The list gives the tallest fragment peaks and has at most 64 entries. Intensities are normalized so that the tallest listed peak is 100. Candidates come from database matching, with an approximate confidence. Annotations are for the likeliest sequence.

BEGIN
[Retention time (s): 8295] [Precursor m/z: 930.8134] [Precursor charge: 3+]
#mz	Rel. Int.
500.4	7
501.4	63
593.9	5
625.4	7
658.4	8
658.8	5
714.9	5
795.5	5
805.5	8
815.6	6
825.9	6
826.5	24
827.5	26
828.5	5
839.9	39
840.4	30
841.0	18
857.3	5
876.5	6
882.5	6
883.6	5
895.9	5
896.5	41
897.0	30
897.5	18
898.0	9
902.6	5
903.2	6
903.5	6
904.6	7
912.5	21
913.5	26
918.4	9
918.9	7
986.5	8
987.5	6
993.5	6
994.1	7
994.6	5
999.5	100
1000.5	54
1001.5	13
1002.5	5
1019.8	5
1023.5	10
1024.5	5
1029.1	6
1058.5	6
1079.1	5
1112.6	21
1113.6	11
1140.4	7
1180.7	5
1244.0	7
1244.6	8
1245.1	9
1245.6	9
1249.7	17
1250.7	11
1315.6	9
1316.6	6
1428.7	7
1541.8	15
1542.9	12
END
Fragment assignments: 902.6 [y(7)], 999.5 [y(8) +P], 500.4 [y(8)^2], 1112.6 [y(9) +L], 1249.7 [y(10) +H], 625.4 [y(10)^2], 805.5 [b(4)], 876.5 [b(5) +A], 1023.5 [b(6) +F], 1315.6 [b(8) +YE], 1428.7 [b(9) +I], 1541.8 [b(10) +L], 839.9 [b(11)^2 +H], 896.5 [b(12)^2 +L], 1058.5 [b(15)^2 +PNL], 1244.6 [b(18)^2 +NEE], 658.4 [y(5)-NH3 or b(8)^2], 1000.5 [y(8) M+1], 1024.5 [b(6) M+1], 1113.6 [y(9) M+1], 1250.7 [y(10) M+1], 1316.6 [b(8) M+1], 1542.9 [b(10) M+1]
Call: (itraq8)-EQQN(deam)AFYEILHLPNLNEEQR 0.50; or (itraq8)-EQQ(deam)NAFYEILHLPNLNEEQR 0.25; or (itraq8)-EQ(deam)QNAFYEILHLPNLNEEQR 0.20
The fragments leave the site open.
Taxon: Staphylococcus aureus

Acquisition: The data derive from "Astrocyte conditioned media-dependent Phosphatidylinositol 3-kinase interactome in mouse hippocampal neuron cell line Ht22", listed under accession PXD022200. The sample was taken from Mus musculus. Conditions of this sample: strain: Ht22; material: cells; extract: PI3K p85 immunoprecipitate; mixed channels: astrocyte conditioned media x3, cell-free media x3, blocking-peptide negative control. Enzymatic digestion was performed using trypsin. Data were collected with CID fragmentation on Orbitrap Fusion. Fragments were measured at unit resolution, so match them within 0.5 m/z.